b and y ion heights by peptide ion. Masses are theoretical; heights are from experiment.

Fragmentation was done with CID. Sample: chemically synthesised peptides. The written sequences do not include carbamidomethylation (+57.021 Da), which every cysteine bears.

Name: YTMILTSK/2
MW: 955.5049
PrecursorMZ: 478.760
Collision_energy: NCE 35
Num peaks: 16
147.113 1 y1+
234.145 2 y2+
265.118 33 b2+
281.184 1 y5++
335.193 9 y3+
346.704 3 y6++
396.159 3 b3+
397.228 1 y7++
448.277 15 y4+
509.243 4 b4+
561.361 20 y5+
622.327 4 b5+
692.401 100 y6+
723.375 1 b6+
793.449 12 y7+
810.407 1 b7+

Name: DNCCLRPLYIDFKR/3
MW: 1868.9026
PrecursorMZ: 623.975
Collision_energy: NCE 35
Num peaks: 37
175.119 1 y1+
225.645 4 y3++
230.077 6 b2+
283.158 2 y4++
303.214 2 y2+
339.700 6 y5++
390.108 7 b3+
410.165 9 b6++
421.232 10 y6++
450.282 22 y3+
458.692 3 b7++
477.774 1 y7++
515.234 15 b8++
526.300 30 y8++
550.138 6 b4+
565.309 35 y4+
596.766 34 b9++
604.351 73 y9++
653.308 8 b10++
660.893 22 y10++
663.223 6 b5+
678.393 26 y5+
710.821 3 b11++
740.908 85 y11++
784.355 2 b12++
819.324 17 b6+
820.924 100 y12++
841.457 22 y6+
848.403 3 b13++
916.376 1 b7+
954.541 4 y7+
1029.460 5 b8+
1051.594 21 y8+
1192.524 4 b9+
1305.608 1 b10+
1420.635 1 b11+
1567.703 1 b12+

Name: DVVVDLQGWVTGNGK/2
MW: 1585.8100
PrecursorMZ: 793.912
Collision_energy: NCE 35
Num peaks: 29
314.171 28 b3+
318.177 11 y3+
375.199 21 y4+
381.201 2 y7++
413.239 19 b4+
476.246 63 y5+
528.266 14 b5+
530.283 7 y10++
575.315 51 y6+
587.796 6 y11++
637.330 21 y12++
641.350 43 b6+
686.865 38 y13++
736.399 23 y14++
761.394 66 y7+
769.409 93 b7+
818.416 100 y8+
826.430 22 b8+
946.474 50 y9+
1012.510 40 b9+
1059.558 29 y10+
1111.578 61 b10+
1174.585 62 y11+
1212.626 38 b11+
1269.647 12 b12+
1273.654 29 y12+
1372.722 4 y13+
1383.690 23 b13+
1440.712 8 b14+

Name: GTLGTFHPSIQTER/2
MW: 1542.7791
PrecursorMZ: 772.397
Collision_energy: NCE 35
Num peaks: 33
272.160 12 b3+
304.162 2 y2+
329.182 1 b4+
405.209 2 y3+
406.208 1 b8++
430.230 2 b5+
484.251 6 y8++
506.267 1 b10++
533.268 4 y4+
557.786 4 y9++
570.296 1 b11++
577.298 1 b6+
608.309 8 y10++
620.820 1 b12++
636.820 11 y11++
646.352 2 y5+
685.341 4 b13++
693.362 14 y12++
714.357 45 b7+
733.384 11 y6+
743.886 13 y13++
811.410 3 b8+
830.437 100 y7+
898.442 3 b9+
967.496 34 y8+
1011.526 5 b10+
1114.564 11 y9+
1139.584 4 b11+
1215.612 2 y10+
1240.632 1 b12+
1272.633 5 y11+
1369.675 7 b13+
1385.717 1 y12+

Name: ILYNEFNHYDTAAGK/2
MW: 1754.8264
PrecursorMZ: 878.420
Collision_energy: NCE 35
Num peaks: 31
275.171 5 y3+
346.208 4 y4+
390.239 5 b3+
447.256 23 y5+
504.282 4 b4+
516.251 1 b8++
562.262 19 y10++
562.283 19 y6+
626.783 10 y11++
633.324 8 b5+
683.805 34 y12++
725.346 27 y7+
765.336 100 y13++
776.857 3 b13++
780.393 7 b6+
805.368 9 b14++
821.878 26 y14++
862.405 29 y8+
894.436 3 b7+
976.448 26 y9+
1031.495 15 b8+
1123.517 43 y10+
1194.558 16 b9+
1252.559 17 y11+
1309.585 39 b10+
1366.602 16 y12+
1410.632 9 b11+
1481.670 15 b12+
1529.666 12 y13+
1552.707 27 b13+
1609.728 7 b14+

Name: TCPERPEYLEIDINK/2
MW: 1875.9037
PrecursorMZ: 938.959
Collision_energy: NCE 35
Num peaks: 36
261.156 1 y2+
262.086 1 b2+
359.138 2 b3+
374.240 24 y3+
488.181 2 b4+
489.267 25 y4+
504.274 3 y8++
517.224 7 b8++
573.766 4 b9++
602.351 29 y5+
617.322 3 y10++
638.287 19 b10++
644.282 22 b5+
694.829 5 b11++
695.372 16 y11++
731.393 11 y6+
741.335 3 b6+
752.343 18 b12++
808.420 59 y13++
808.885 59 b13++
844.477 10 y7+
865.906 8 b14++
870.377 35 b7+
888.435 8 y14++
1007.541 17 y8+
1033.441 22 b8+
1146.525 34 b9+
1233.636 20 y10+
1275.567 83 b10+
1388.651 49 b11+
1389.737 30 y11+
1503.678 100 b12+
1518.780 1 y12+
1615.833 14 y13+
1616.762 68 b13+
1730.805 14 b14+

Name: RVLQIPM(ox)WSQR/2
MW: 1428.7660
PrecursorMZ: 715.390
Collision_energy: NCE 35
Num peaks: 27
256.177 3 b2+
303.178 5 y2+
354.232 1 b6++
362.166 1 y5++
369.261 7 b3+
390.210 5 y3+
427.749 3 b7++
467.234 1 y7++
497.319 24 b4+
520.789 2 b8++
531.263 2 y8++
564.305 3 b9++
576.289 15 y4+
610.404 100 b5+
628.334 9 b10++
637.340 3 y10++
707.456 89 b6+
723.324 3 y5+
820.377 32 y6+
854.492 13 b7+
933.461 8 y7+
1040.571 10 b8+
1061.520 3 y8+
1127.603 7 b9+
1174.604 7 y9+
1255.662 23 b10+
1273.672 17 y10+

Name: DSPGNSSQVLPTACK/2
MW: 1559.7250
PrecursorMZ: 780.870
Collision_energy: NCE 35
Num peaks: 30
300.119 1 b3+
307.143 2 y2+
357.140 1 b4+
378.181 1 y3+
471.183 1 b5+
479.228 1 y4+
502.266 1 y9++
545.782 1 y10++
558.215 3 b6+
576.281 46 y5+
602.803 1 y11++
631.314 1 y12++
645.247 1 b7+
679.840 100 y13++
689.365 16 y6+
723.356 3 y14++
773.306 1 b8+
788.433 3 y7+
872.374 7 b9+
916.492 3 y8+
985.458 23 b10+
1003.524 4 y9+
1082.511 1 b11+
1090.556 4 y10+
1183.559 1 b12+
1204.599 1 y11+
1254.596 2 b13+
1261.620 1 y12+
1358.673 1 y13+
1414.627 1 b14+

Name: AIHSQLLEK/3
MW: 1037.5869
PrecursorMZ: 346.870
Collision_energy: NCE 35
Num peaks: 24
147.113 11 y1+
161.597 1 b3++
185.128 14 b2+
195.123 11 y3++
205.113 1 b4++
251.665 17 y4++
269.143 14 b5++
276.155 24 y2+
315.695 1 y5++
322.187 6 b3+
325.685 32 b6++
359.211 11 y6++
382.227 7 b7++
389.239 100 y3+
409.219 1 b4+
427.740 60 y7++
446.748 6 b8++
484.282 28 y8++
502.324 32 y4+
537.278 23 b5+
630.382 1 y5+
650.362 16 b6+
717.414 1 y6+
763.446 1 b7+

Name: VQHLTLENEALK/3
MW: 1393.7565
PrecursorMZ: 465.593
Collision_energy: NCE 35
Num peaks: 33
147.113 8 y1+
166.121 1 y3++
183.100 1 b3++
228.134 3 b2+
239.642 2 b4++
260.197 9 y2+
287.663 10 y5++
290.166 22 b5++
331.234 20 y3+
346.708 10 b6++
352.185 8 y6++
365.193 10 b3+
408.727 44 y7++
411.229 23 b7++
460.277 8 y4+
478.277 9 b4+
515.793 7 y9++
532.772 12 b9++
568.291 13 b10++
574.320 100 y5+
579.325 41 b5+
584.322 17 y10++
624.833 10 b11++
648.351 21 y11++
692.409 16 b6+
703.362 88 y6+
816.446 27 y7+
821.452 7 b7+
917.494 3 y8+
935.495 1 b8+
1030.578 1 y9+
1064.537 1 b9+
1135.574 1 b10+

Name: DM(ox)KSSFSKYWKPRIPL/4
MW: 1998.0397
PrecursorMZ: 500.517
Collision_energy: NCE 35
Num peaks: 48
196.086 1 b3++
229.155 11 y2+
263.070 5 b2+
283.118 2 b5++
298.200 26 y5++
342.239 15 y3+
356.652 3 b6++
358.215 4 y8+++
362.247 3 y6++
364.167 2 b9+++
391.165 4 b3+
400.168 3 b7++
426.194 8 b10+++
429.924 9 y10+++
455.287 7 y7++
464.216 13 b8++
468.892 36 b11+++
478.197 11 b4+
478.947 16 y11+++
501.243 1 b12+++
507.957 4 y12+++
536.819 21 y8++
536.968 21 y13+++
545.747 4 b9++
553.277 7 b13+++
565.229 7 b5+
579.666 27 y14+++
595.393 100 y5+
600.866 12 y9++
623.322 11 b15+++
638.787 8 b10++
644.382 37 y10++
702.834 8 b11++
712.297 5 b6+
717.916 6 y11++
723.488 5 y6+
751.361 1 b12++
761.432 5 y12++
799.329 3 b7+
804.948 12 y13++
829.411 1 b13++
909.567 1 y7+
927.424 1 b8+
934.480 1 b15++
942.514 1 y15++
1072.630 2 y8+
1090.487 1 b9+
1276.567 1 b10+

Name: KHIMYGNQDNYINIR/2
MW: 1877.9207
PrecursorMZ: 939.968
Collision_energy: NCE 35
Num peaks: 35
266.161 1 b2+
288.203 3 y2+
379.245 6 b3+
402.246 8 y3+
454.235 3 y7++
510.286 12 b4+
515.330 10 y4+
518.265 5 y8++
575.286 6 y9++
601.275 3 b10++
673.349 23 b5+
678.393 13 y5+
682.806 3 b11++
685.328 5 y11++
730.370 3 b6+
739.348 4 b12++
792.436 54 y6+
807.391 5 y13++
844.413 8 b7+
875.920 100 y14++
907.463 58 y7+
972.472 4 b8+
1035.522 14 y8+
1087.499 37 b9+
1149.565 9 y9+
1201.542 2 b10+
1206.586 54 y10+
1364.605 8 b11+
1369.650 35 y11+
1477.689 10 b12+
1500.690 66 y12+
1591.732 1 b13+
1613.774 36 y13+
1704.816 9 b14+
1750.833 2 y14+

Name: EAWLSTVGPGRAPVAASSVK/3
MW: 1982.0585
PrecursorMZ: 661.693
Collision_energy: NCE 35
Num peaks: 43
201.087 1 b2+
246.145 1 y5++
246.181 1 y2+
331.198 1 y7++
333.213 1 y3+
379.724 6 y8++
387.166 6 b3+
415.243 1 y9++
420.245 1 y4+
491.282 2 y5+
493.293 3 y10++
500.250 6 b4+
521.804 2 y11++
562.320 3 y6+
570.330 47 y12++
577.801 5 b11++
587.282 5 b5+
598.841 100 y13++
613.320 9 b12++
648.375 23 y14++
688.330 1 b6+
698.899 26 y15++
711.380 2 b14++
742.415 79 y16++
746.899 1 b15++
758.441 20 y8+
782.418 2 b16++
787.398 7 b7+
798.957 35 y17++
825.934 1 b17++
829.478 6 y9+
844.420 4 b8+
869.450 1 b18++
891.997 25 y18++
918.984 2 b19++
927.515 3 y19++
941.473 1 b9+
985.579 1 y10+
998.494 1 b10+
1042.600 1 y11+
1139.653 1 y12+
1154.595 1 b11+
1225.632 1 b12+